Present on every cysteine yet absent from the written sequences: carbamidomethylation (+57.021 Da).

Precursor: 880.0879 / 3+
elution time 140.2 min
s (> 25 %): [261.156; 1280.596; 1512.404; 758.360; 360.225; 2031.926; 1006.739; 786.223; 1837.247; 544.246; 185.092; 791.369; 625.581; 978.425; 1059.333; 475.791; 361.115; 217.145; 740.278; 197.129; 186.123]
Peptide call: TTVNAAAEPDFLQFNDLACEAVGGK
Reliability: low, 60%
Not ruled out: another sequence or form [low, 40%]
Fragment assignments:
- 261.156: y3
- 360.225: y4
- 791.369: y8
- 1280.596: y12
- 758.360: b8
- 186.123: y2-18
- 185.092: b2-18
- 361.115: int. ACE

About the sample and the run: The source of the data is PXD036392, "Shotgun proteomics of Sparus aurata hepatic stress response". Source organism: Sparus aurata. The peptides result from digestion with trypsin. The instrument used was Q Exactive.